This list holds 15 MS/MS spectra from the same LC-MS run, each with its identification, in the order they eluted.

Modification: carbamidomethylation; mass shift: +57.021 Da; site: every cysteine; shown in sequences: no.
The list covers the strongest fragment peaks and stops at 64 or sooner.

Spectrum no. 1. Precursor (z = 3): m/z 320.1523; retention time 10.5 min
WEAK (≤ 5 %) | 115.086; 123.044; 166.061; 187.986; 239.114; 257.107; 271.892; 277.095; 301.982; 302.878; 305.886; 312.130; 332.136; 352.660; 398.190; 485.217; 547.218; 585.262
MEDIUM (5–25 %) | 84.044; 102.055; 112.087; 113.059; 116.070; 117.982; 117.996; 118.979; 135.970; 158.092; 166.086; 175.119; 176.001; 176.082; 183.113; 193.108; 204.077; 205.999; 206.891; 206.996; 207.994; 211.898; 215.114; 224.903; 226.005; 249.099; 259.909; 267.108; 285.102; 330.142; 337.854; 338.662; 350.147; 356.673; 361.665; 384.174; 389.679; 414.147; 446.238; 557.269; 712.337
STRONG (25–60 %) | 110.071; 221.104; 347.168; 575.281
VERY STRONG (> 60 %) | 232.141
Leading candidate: VM(+15.99)HEVDGR (prob. 99%)
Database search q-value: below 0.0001
Species: Toxoplasma gondii
Peak annotations: 84.044 immonium E-H2O | 102.055 immonium E | 110.071 immonium H | 112.087 immonium R-NH3 | 158.092 y1-NH3 | 175.119 y1 | 183.113 b2-CH4SO | 215.114 y2-NH3 | 232.141 y2 | 239.114 HE-CO internal | 249.099 HE-H2O internal | 257.107 b4^2 | 267.108 HE internal | 285.102 M(+15.99)H internal | 330.142 y3-NH3 | 347.168 y3 | 356.673 y6^2 | 384.174 b3 | 414.147 M(+15.99)HE internal | 446.238 y4 | 557.269 y5-H2O | 575.281 y5 | 712.337 y6

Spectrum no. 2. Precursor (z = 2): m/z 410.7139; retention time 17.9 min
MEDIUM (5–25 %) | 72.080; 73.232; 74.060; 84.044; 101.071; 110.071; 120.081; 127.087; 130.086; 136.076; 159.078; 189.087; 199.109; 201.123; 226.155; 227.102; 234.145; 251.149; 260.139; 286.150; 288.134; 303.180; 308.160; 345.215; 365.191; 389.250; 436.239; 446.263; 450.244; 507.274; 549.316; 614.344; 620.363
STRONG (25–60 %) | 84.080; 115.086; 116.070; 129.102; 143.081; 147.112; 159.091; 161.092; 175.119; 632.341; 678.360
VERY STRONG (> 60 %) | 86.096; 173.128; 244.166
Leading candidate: STWTTPK (prob. 99%)
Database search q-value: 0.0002
Species: Toxoplasma gondii
Peak annotations: 74.060 immonium T | 84.080 immonium K-NH3 | 129.102 y1-H2O | 130.086 y1-NH3 | 147.112 y1 | 159.091 immonium W | 161.092 a2 | 189.087 b2 | 226.155 y2-H2O | 244.166 y2 | 308.160 y5-NH3^2 | 345.215 y3 | 446.263 y4 | 632.341 y5

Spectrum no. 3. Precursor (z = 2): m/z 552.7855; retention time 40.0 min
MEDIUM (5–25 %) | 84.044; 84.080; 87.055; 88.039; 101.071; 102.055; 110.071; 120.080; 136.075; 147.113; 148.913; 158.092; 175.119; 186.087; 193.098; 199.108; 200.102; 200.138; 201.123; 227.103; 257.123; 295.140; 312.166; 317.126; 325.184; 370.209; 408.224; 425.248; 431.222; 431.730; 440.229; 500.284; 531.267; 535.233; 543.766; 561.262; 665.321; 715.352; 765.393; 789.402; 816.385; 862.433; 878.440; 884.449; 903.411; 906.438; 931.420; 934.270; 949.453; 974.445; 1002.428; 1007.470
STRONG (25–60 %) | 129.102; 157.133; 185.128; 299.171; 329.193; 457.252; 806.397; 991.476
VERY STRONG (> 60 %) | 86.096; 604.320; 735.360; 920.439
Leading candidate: IANAMFQPGR (prob. 99%)
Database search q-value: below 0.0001
Species: Toxoplasma gondii
Peak annotations: 84.044 immonium Q-NH3 | 86.096 immonium L/I | 87.055 immonium N | 101.071 immonium Q | 120.080 immonium F | 157.133 a2 | 158.092 y1-NH3 | 175.119 y1 | 185.128 b2 | 186.087 AN internal | 257.123 ANA internal | 299.171 b3 | 312.166 y3-NH3 | 317.126 NAM internal | 329.193 y3 | 370.209 b4 | 440.229 y4-NH3 | 457.252 y4 | 604.320 y5 | 735.360 y6 | 806.397 y7 | 903.411 y8-NH3 | 920.439 y8 | 974.445 y9-NH3 | 991.476 y9

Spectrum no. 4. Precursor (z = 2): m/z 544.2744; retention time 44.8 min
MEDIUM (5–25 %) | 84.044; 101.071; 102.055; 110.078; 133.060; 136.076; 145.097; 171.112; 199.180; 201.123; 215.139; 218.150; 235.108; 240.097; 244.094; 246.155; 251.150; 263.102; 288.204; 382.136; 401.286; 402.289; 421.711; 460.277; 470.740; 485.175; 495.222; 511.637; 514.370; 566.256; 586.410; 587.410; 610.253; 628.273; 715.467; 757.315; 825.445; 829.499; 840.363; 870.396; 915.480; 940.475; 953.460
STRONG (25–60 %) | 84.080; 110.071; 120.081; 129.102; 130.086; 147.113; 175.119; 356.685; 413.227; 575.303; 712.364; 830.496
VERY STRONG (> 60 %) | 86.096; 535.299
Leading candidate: FDIHDELAK (prob. 99%)
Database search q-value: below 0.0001
Species: Toxoplasma gondii
Peak annotations: 84.044 immonium E-H2O | 84.080 immonium K-NH3 | 86.096 immonium L/I | 102.055 immonium E | 110.071 immonium H | 120.081 immonium F | 129.102 y1-H2O | 130.086 y1-NH3 | 147.113 y1 | 201.123 y2-NH3 | 218.150 y2 | 235.108 a2 | 251.150 IH internal | 263.102 b2 | 356.685 y6^2 | 382.136 HDE internal | 413.227 y7^2 | 460.277 y4 | 470.740 y8^2 | 495.222 IHDE internal | 575.303 y5 | 628.273 b5 | 712.364 y6 | 757.315 b6 | 825.445 y7 | 870.396 b7 | 940.475 y8

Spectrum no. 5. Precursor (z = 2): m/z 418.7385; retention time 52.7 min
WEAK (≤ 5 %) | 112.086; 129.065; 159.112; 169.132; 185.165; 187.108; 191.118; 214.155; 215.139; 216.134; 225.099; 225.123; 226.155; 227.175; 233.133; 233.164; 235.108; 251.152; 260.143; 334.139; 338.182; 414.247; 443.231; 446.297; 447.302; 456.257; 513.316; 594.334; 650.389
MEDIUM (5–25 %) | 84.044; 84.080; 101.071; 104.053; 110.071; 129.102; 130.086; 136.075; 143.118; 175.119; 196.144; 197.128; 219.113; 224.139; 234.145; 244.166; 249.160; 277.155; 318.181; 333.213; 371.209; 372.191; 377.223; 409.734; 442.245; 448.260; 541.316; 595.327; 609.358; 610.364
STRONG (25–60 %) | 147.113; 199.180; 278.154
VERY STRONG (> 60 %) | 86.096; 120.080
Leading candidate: QLFAVMK (prob. 99%)
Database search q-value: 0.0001
Species: Toxoplasma gondii
Peak annotations: 84.044 immonium Q-NH3 | 84.080 immonium K-NH3 | 86.096 immonium L/I | 101.071 a1 | 104.053 immonium M | 120.080 immonium F | 129.102 y1-H2O | 130.086 y1-NH3 | 147.113 y1 | 191.118 FA-CO internal | 214.155 a2 | 219.113 FA internal | 224.139 b2-H2O | 225.123 b2-NH3 | 260.143 y2-H2O | 278.154 y2 | 318.181 FAV internal | 371.209 b3-H2O | 372.191 b3-NH3 | 377.223 y3 | 409.734 prec-H2O^2 | 442.245 b4-H2O | 443.231 b4-NH3 | 448.260 y4 | 541.316 b5-H2O | 595.327 y5

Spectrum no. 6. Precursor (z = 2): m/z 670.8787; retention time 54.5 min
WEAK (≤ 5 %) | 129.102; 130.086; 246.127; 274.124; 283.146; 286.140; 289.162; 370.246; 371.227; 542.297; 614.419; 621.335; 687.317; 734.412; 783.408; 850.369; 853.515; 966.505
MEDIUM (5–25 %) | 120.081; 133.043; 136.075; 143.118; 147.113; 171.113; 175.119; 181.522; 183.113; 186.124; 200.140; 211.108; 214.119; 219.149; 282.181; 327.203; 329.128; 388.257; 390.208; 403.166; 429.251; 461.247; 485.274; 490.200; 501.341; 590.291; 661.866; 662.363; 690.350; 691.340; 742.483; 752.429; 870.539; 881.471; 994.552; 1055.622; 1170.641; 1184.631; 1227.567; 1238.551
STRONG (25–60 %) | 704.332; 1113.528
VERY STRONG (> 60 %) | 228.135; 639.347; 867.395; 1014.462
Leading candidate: VADGQQQLLQLK (prob. 90%)
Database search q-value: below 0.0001
Species: Toxoplasma gondii
Peak annotations: 129.102 y1-H2O | 130.086 y1-NH3 | 143.118 a2 | 147.113 y1 | 171.113 b2 | 286.140 b3 | 370.246 y3-H2O | 371.227 y3-NH3 | 388.257 y3 | 501.341 y4 | 614.419 y5 | 662.363 prec-NH3^2 | 742.483 y6 | 853.515 y7-NH3 | 870.539 y7 | 1055.622 y9 | 1170.641 y10
Probable second peptide in the scan: INVFYNEATGGR, 2+, precursor 670.83. Ions: 175.119 y1 | 228.135 b2 | 289.162 y3 | 327.203 b3 | 390.208 y4 | 461.247 y5 | 590.291 y6 | 704.332 y7 | 867.395 y8 | 1014.462 y9 | 1113.528 y10

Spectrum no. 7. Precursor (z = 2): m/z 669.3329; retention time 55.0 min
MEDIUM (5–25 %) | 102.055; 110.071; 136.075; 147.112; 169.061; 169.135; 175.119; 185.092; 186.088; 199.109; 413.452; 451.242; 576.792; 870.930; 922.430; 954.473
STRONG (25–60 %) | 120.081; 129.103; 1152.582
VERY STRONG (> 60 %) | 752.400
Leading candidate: GQPTAMPPTYFK (prob. 90%)
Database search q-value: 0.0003
Species: Toxoplasma gondii
Peak annotations: 120.081 immonium F | 129.103 y1-H2O | 136.075 immonium Y | 147.112 y1 | 169.061 b2-NH3 | 186.088 b2 | 199.109 PT internal | 576.792 y10^2 | 752.400 y6 | 954.473 y8 | 1152.582 y10

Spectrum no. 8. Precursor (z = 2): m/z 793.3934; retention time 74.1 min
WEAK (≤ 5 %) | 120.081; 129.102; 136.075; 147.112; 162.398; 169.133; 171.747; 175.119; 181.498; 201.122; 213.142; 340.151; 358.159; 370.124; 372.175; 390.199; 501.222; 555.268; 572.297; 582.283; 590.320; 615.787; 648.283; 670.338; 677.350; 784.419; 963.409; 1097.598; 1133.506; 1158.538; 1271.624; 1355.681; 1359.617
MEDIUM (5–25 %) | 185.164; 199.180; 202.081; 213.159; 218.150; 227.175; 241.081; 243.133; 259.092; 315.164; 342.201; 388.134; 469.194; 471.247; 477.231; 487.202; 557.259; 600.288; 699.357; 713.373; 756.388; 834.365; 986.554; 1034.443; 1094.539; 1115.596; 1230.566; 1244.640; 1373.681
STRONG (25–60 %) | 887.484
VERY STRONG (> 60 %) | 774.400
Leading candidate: LLEPVAEWGDEEAK (prob. 90%)
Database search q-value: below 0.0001
Species: Toxoplasma gondii
Peak annotations: 129.102 y1-H2O | 147.112 y1 | 199.180 a2 | 201.122 y2-NH3 | 218.150 y2 | 227.175 b2 | 615.787 y11^2 | 648.283 y6 | 834.365 y7 | 963.409 y8 | 1034.443 y9 | 1133.506 y10 | 1230.566 y11 | 1359.617 y12
Probable second peptide in the scan: VLEEEVLPSLSGDAK, 2+, precursor 793.42. Ions: 213.159 b2 | 342.201 b3 | 390.199 y4 | 471.247 b4 | 477.231 y5 | 600.288 b5 | 677.350 y7 | 699.357 b6 | 774.400 y8 | 887.484 y9 | 986.554 y10 | 1115.596 y11 | 1244.640 y12 | 1373.681 y13

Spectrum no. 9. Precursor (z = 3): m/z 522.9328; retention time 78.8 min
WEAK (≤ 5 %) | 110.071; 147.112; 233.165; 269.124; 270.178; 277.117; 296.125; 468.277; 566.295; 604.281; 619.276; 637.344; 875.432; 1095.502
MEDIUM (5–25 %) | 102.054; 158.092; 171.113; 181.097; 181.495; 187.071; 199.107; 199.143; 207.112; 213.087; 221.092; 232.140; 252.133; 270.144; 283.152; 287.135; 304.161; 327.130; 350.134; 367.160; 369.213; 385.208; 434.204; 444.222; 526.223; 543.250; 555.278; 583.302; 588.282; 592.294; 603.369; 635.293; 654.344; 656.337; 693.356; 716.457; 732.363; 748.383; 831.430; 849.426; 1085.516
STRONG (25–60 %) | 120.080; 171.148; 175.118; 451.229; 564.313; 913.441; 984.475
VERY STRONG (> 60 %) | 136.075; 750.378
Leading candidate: VVADPTAYGEIFER (prob. 99%)
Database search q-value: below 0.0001
Species: Toxoplasma gondii
Peak annotations: 102.054 immonium E | 120.080 immonium F | 136.075 immonium Y | 158.092 y1-NH3 | 171.113 VA internal | 171.148 a2 | 175.118 y1 | 181.097 PT-H2O internal | 187.071 AD internal | 199.107 PT internal | 199.143 b2 | 213.087 DP internal | 221.092 YG internal | 252.133 PTA-H2O internal | 270.144 PTA internal | 270.178 b3 | 277.117 FE internal | 287.135 y2-NH3 | 304.161 y2 | 350.134 YGE internal | 385.208 b4 | 434.204 y3-NH3 | 451.229 y3 | 564.313 y4 | 583.302 b6 | 654.344 b7 | 693.356 y5 | 732.363 y6-H2O | 750.378 y6 | 913.441 y7 | 984.475 y8 | 1085.516 y9

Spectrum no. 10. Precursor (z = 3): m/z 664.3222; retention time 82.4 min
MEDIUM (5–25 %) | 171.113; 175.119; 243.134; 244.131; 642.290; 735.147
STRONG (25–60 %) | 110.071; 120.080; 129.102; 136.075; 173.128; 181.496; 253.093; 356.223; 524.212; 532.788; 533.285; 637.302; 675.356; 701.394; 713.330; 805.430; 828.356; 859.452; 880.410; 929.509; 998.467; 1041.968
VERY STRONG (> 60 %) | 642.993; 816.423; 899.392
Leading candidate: HDEFLADAVIDKLDSM(+15.99)R (prob. 99%)
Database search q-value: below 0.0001
Species: Toxoplasma gondii
Peak annotations: 110.071 immonium H | 120.080 immonium F | 171.113 AV internal | 175.119 y1 | 244.131 DK internal | 253.093 b2 | 524.212 y4 | 637.302 y5 | 642.290 b5 | 642.993 prec-CH4SO^3 | 701.394 y6-CH4SO | 713.330 b6 | 805.430 y14^2 | 816.423 y7-CH4SO | 828.356 b7 | 880.410 y7 | 899.392 b8 | 929.509 y8-CH4SO | 998.467 b9

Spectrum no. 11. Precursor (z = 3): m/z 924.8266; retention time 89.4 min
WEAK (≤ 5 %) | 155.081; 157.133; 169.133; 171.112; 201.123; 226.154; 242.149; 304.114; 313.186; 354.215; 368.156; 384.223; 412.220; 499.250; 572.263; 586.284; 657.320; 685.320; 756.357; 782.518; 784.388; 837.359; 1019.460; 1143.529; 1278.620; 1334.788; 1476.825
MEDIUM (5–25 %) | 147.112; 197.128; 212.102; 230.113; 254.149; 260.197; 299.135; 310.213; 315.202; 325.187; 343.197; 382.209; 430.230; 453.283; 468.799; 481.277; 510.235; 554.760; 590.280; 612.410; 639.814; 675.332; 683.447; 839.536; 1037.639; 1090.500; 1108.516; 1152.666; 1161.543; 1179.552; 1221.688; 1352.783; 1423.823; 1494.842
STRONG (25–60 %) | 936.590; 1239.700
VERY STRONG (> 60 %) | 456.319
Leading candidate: ASALSSSSTSSAAAVAAISDTPGVAGVPVIK (prob. 99%)
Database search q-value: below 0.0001
Species: Toxoplasma gondii
Peak annotations: 147.112 y1 | 155.081 PG internal | 169.133 VP-CO internal | 171.112 AV internal | 197.128 VP internal | 201.123 LS internal | 212.102 b3-H2O | 230.113 b3 | 242.149 AAV internal | 254.149 PGV internal | 260.197 y2 | 304.114 SDT internal | 310.213 PVI internal | 313.186 AAAV internal | 315.202 a4 | 325.187 b4-H2O | 343.197 b4 | 382.209 PGVAG internal | 412.220 b5-H2O | 430.230 b5 | 456.319 y4 | 468.799 y10^2 | 481.277 PGVAGV internal | 499.250 b6-H2O | 586.284 b7-H2O | 612.410 y6 | 683.447 y7 | 782.518 y8 | 839.536 y9 | 936.590 y10 | 1019.460 b12-H2O | 1037.639 y11 | 1090.500 b13-H2O | 1108.516 b13 | 1152.666 y12 | 1161.543 b14-H2O | 1179.552 b14 | 1221.688 y13-H2O | 1239.700 y13 | 1278.620 b15 | 1352.783 y14 | 1423.823 y15

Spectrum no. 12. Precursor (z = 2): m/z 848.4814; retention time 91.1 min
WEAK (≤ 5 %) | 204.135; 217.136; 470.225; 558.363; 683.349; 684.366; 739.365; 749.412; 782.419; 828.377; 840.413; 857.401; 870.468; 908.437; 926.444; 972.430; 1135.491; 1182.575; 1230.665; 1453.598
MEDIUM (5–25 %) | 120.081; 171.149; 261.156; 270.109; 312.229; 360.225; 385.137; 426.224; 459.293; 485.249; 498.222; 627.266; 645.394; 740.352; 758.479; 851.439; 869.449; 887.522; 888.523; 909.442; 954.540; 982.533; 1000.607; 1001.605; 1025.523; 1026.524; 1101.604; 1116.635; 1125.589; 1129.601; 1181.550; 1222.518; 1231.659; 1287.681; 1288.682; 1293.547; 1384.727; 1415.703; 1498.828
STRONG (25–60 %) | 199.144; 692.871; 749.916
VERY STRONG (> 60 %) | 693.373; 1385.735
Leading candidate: VVLPGDDIEISVVVGGK (prob. 99%)
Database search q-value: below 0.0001
Species: Toxoplasma gondii
Peak annotations: 171.149 a2 | 199.144 b2 | 204.135 y2 | 261.156 y3 | 270.109 PGD internal | 312.229 b3 | 360.225 y4 | 385.137 PGDD internal | 459.293 y5 | 498.222 PGDDI internal | 558.363 y6 | 627.266 PGDDIE internal | 645.394 y7 | 692.871 y14^2 | 749.412 y15^2 | 758.479 y8 | 887.522 y9 | 888.523 y9 isotope | 1000.607 y10 | 1001.605 y10 isotope | 1230.665 y12 | 1231.659 y12 isotope | 1287.681 y13 | 1384.727 y14
Probable second peptide in the scan: MLCASYDFFLCDR, 2+, precursor 849.36. Ions: 857.401 y6 | 972.430 y7 | 1135.491 y8 | 1222.518 y9 | 1453.598 y11

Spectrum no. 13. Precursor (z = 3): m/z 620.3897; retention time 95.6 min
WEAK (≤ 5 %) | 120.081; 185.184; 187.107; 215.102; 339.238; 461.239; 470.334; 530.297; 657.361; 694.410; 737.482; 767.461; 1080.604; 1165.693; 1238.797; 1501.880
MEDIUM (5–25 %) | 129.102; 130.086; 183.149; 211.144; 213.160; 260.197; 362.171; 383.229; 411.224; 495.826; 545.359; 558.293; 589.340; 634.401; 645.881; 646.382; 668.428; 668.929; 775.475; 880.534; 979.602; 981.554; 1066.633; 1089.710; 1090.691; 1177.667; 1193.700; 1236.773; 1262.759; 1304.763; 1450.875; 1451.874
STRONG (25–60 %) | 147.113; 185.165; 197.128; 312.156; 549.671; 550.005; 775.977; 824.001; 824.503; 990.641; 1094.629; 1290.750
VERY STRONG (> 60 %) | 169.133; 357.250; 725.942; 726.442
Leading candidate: LVPVDVFVPRPVAIPIK (prob. 98%)
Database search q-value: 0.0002
Species: Toxoplasma gondii
Peak annotations: 120.081 immonium F | 129.102 y1-H2O | 130.086 y1-NH3 | 147.113 y1 | 185.165 a2 | 213.160 b2 | 260.197 y2 | 312.156 PVD internal | 339.238 y3-H2O | 357.250 y3 | 362.171 DVF internal | 411.224 VPVD internal | 461.239 VDVF internal | 470.334 y4 | 495.826 y9^2 | 545.359 y10^2 | 549.671 y15^3 | 550.005 y15^3 isotope | 558.293 PVDVF internal | 634.401 PRPVAI internal | 657.361 PVDVFV internal | 668.428 y12^2 | 668.929 y12^2 isotope | 725.942 y13^2 | 726.442 y13^2 isotope | 775.475 y14^2 | 775.977 y14^2 isotope | 824.001 y15^2 | 824.503 y15^2 isotope | 990.641 y9 | 1089.710 y10 | 1236.773 y11 | 1450.875 y13 | 1451.874 y13 isotope

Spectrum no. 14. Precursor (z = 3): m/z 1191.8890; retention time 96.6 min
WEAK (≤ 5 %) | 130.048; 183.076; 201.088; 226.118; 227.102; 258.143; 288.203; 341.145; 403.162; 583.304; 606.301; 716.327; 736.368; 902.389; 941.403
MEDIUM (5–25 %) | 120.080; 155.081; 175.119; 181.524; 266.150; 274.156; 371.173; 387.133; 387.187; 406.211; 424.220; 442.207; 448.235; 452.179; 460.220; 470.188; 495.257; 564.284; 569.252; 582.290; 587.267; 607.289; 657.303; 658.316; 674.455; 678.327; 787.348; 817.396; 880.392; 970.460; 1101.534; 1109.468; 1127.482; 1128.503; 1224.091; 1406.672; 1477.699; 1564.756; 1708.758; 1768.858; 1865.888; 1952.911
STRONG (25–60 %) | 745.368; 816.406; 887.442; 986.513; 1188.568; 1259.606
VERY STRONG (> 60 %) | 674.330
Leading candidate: EAETGVEADGPAPPASAASPGFSAFASDVAAAPECLR (prob. 99%)
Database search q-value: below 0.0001
Species: Toxoplasma gondii
Peak annotations: 120.080 immonium F | 155.081 GP internal | 175.119 y1 | 183.076 b2-H2O | 201.088 b2 | 226.118 GPA internal | 227.102 PE internal | 258.143 TGV internal | 266.150 PAP internal | 288.203 y2 | 341.145 ADGP internal | 387.133 PEC internal | 387.187 ETGV internal | 403.162 ECL internal | 424.220 PPASA internal | 448.235 y3 | 460.220 PGFSA internal | 470.188 b5-H2O | 495.257 PPASAA internal | 569.252 b6-H2O | 587.267 b6 | 607.289 PGFSAF internal | 657.303 y5-NH3 | 674.330 y5 | 745.368 y6 | 787.348 b8 | 816.406 y7 | 887.442 y8 | 986.513 y9 | 1101.534 y10 | 1109.468 b12-H2O | 1127.482 b12 | 1188.568 y11 | 1224.091 y25^2 | 1259.606 y12 | 1406.672 y13 | 1477.699 y14 | 1564.756 y15 | 1708.758 b19 | 1768.858 y17 | 1865.888 y18 | 1952.911 y19

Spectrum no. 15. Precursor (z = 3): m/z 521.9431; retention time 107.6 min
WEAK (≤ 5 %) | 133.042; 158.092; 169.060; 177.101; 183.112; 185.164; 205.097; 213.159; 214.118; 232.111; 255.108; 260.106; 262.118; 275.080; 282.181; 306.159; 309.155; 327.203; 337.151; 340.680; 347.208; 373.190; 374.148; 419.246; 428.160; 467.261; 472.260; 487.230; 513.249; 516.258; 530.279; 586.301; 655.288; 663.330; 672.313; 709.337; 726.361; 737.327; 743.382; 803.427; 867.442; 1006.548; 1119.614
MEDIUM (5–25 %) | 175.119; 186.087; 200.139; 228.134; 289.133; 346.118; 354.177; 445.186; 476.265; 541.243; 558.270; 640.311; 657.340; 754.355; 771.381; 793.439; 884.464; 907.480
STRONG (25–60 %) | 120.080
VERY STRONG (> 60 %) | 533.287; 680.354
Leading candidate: ANCVLVNIFGGIMR (prob. 99%)
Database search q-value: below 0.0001
Species: Toxoplasma gondii
Peak annotations: 120.080 immonium F | 133.042 immonium C(cam) | 158.092 a2 | 169.060 b2-NH3 | 175.119 y1 | 177.101 FG-CO internal | 185.164 VL-CO internal | 186.087 b2 | 200.139 NI-CO internal | 205.097 FG internal | 213.159 VL internal | 214.118 VN internal | 228.134 NI internal | 232.111 CV-CO internal | 260.106 CV internal | 262.118 FGG internal | 275.080 NC internal | 289.133 y2-NH3 | 306.159 y2 | 327.203 LVN internal | 340.680 y6^2 | 346.118 b3 | 373.190 CVL internal | 374.148 NCV internal | 419.246 y3 | 428.160 b4-NH3 | 445.186 b4 | 472.260 CVLV internal | 476.265 y4 | 487.230 NCVL internal | 530.279 a5 | 533.287 y5 | 541.243 b5-NH3 | 558.270 b5 | 640.311 b6-NH3 | 657.340 b6 | 663.330 y6-NH3 | 680.354 y6 | 743.382 a7 | 754.355 b7-NH3 | 771.381 b7 | 793.439 y7 | 867.442 b8-NH3 | 884.464 b8 | 907.480 y8 | 1006.548 y9

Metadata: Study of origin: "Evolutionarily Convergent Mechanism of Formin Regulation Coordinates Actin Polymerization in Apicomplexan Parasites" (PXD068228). The biological material was derived from Toxoplasma gondii ME49. Conditions of this sample: strain: ME49; extract: in-gel tryptic digest. Cleaved with trypsin. Spectra were acquired on Orbitrap Eclipse.